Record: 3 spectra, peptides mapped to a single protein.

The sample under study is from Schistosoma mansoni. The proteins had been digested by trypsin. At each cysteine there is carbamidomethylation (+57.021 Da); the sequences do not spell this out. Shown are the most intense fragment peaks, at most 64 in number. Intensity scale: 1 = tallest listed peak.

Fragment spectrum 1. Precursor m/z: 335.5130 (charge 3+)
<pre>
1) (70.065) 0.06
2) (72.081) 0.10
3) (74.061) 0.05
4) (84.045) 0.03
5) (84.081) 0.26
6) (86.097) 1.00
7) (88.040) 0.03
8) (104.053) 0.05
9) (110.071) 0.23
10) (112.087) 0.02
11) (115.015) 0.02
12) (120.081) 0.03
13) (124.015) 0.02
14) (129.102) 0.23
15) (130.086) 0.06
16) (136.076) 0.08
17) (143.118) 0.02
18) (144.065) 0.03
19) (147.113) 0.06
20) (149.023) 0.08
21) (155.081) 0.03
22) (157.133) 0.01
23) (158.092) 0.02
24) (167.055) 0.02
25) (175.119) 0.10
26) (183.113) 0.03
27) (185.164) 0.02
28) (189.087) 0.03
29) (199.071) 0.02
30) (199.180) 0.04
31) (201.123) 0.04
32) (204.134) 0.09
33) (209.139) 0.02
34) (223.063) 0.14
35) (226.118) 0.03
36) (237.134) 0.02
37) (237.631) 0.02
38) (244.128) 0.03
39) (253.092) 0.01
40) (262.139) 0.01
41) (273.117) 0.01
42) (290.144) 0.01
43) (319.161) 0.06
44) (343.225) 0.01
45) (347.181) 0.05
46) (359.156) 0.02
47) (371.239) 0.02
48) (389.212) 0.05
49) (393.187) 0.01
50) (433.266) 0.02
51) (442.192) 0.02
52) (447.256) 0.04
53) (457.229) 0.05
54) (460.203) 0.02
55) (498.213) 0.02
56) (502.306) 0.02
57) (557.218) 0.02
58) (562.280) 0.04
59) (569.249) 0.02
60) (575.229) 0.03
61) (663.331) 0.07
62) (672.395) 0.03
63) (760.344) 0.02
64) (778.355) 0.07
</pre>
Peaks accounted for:
| m/z | ion |
|---|---|
| 147.113 | y1 +K |
| 74.061 | y1^2+ |
| 204.134 | y2 +G |
| 319.161 | y3 +D |
| 447.256 | y4 +K |
| 562.280 | y5 +D |
| 663.331 | y6 +T |
| 778.355 | y7 +D |
| 129.102 | y1-H2O |
| 130.086 | y1-NH3 |
| 760.344 | y7-H2O |
| 199.180 | a2 |
| 244.128 | int(DK) |
| 359.156 | int(DKD) |
| 460.203 | int(DTDK) |
| 84.081 | immonium K-NH3 |
| 86.097 | immonium L/I |
| 88.040 | immonium D |
Assignment: ILDTDKDGK, probability 99%

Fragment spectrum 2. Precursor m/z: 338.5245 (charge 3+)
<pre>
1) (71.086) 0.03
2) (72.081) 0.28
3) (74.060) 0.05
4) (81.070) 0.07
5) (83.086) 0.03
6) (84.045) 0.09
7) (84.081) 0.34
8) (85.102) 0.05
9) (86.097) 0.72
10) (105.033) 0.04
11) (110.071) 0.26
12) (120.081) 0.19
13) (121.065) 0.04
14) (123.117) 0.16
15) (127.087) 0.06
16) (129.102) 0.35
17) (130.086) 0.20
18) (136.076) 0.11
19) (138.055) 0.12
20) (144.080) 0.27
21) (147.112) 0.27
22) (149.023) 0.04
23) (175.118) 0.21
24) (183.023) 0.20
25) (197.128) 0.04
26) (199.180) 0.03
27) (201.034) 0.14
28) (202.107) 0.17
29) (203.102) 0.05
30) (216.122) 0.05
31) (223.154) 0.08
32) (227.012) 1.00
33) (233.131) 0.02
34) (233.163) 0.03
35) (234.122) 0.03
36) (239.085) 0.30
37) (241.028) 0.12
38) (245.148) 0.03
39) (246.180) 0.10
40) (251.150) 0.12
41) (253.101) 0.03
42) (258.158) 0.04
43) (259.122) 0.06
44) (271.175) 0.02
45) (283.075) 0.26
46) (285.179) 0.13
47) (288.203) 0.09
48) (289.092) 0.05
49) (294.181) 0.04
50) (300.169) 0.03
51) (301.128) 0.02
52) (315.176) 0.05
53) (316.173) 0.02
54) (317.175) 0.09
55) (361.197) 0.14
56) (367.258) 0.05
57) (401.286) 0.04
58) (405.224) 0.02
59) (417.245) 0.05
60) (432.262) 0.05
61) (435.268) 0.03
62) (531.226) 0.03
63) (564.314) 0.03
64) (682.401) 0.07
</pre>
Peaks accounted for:
| m/z | ion |
|---|---|
| 147.112 | y1 +K |
| 74.060 | y1^2+ |
| 246.180 | y2 +V |
| 432.262 | y3 +W |
| 682.401 | y5 +HI |
| 129.102 | y1-H2O |
| 130.086 | y1-NH3 |
| 405.224 | b4-CH4SO |
| 72.081 | immonium V |
| 84.081 | immonium K-NH3 |
| 86.097 | immonium L/I |
| 110.071 | immonium H |
Assignment: AM(ox)LHIWVK, probability 98%

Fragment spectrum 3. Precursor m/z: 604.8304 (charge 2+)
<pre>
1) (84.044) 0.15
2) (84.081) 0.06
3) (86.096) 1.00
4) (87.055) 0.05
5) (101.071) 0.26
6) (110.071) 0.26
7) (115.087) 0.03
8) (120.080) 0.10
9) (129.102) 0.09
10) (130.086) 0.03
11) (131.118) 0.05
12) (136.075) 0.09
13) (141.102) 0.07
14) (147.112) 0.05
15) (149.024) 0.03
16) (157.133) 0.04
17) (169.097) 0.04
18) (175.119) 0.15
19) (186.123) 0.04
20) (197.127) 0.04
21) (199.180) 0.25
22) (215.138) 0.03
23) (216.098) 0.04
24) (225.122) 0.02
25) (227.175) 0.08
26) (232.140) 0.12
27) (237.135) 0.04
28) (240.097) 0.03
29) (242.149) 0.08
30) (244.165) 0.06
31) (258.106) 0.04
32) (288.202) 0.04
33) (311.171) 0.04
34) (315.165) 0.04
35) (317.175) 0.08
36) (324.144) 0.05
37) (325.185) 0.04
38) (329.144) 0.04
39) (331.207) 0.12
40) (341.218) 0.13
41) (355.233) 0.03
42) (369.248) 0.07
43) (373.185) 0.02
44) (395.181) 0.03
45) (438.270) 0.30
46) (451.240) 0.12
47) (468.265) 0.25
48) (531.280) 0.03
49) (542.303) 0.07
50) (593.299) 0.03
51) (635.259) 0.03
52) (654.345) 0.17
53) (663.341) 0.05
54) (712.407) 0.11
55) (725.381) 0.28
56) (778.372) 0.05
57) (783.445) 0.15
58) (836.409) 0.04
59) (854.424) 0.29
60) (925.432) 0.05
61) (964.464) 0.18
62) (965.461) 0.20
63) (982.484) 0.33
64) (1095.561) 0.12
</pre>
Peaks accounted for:
| m/z | ion |
|---|---|
| 175.119 | y1 +R |
| 232.140 | y2 +G |
| 331.207 | y3 +V |
| 468.265 | y4 +H |
| 654.345 | y5 +W |
| 725.381 | y6 +A |
| 854.424 | y7 +E |
| 982.484 | y8 +Q |
| 1095.561 | y9 +L |
| 227.175 | b2 +IL |
| 355.233 | b3 +Q |
| 451.240 | y4-NH3 |
| 836.409 | y7-H2O |
| 964.464 | y8-H2O |
| 965.461 | y8-NH3 |
| 199.180 | a2 |
| 237.135 | int(HV) |
| 240.097 | int(QE-H2O) |
| 242.149 | int(LQ) |
| 258.106 | int(QE) |
| 324.144 | int(WH) |
| 329.144 | int(QEA) |
| 395.181 | int(AWH) |
| 84.044 | immonium E-H2O |
| 86.096 | immonium L/I |
| 101.071 | immonium Q |
| 110.071 | immonium H |
Assignment: ILQEAWHVGR, probability 99%

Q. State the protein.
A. EF-hand domain-containing protein (A0A5K4FCA5).

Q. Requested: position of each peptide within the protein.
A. AMLHIWVK (254-261), ILQEAWHVGR (322-331), ILDTDKDGK (340-348).

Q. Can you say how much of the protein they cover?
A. 27 of its 386 residues (7%).